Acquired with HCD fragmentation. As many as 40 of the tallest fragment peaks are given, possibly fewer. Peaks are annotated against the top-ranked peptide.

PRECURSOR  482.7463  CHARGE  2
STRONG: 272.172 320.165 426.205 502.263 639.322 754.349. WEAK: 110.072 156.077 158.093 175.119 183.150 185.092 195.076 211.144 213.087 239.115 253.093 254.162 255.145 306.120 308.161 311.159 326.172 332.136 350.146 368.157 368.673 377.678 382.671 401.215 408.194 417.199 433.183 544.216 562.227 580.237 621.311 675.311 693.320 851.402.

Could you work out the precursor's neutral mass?
The calculation (m/z − 1.00728) × 2 returns 963.478 Da.

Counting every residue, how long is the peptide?
A total of 8 residues.

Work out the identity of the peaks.
175.119: y1 +R | 272.172: y2 +P | 401.215: y3 +E | 502.263: y4 +T | 639.322: y5 +H | 320.165: y5(2+) | 754.349: y6 +D | 377.678: y6(2+) | 851.402: y7 +P | 426.205: y7(2+) | 211.144: b2 +LP | 326.172: b3 +D | 693.320: b6 +HTE | 158.093: y1-NH3 | 254.162: y2-H2O | 255.145: y2-NH3 | 621.311: y5-H2O | 311.159: y5-H2O(2+) | 368.673: y6-H2O(2+) | 417.199: y7-H2O(2+) | 308.161: b3-H2O | 675.311: b6-H2O | 183.150: a2 | 185.092: PD-CO internal | 213.087: PD internal | 239.115: HT internal | 253.093: DH internal | 350.146: PDH internal | 368.157: HTE internal | 580.237: PDHTE internal | 110.072: immonium H

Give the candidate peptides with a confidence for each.
LPDHTEPR
ID confidence: confident
Alternative assignments: none found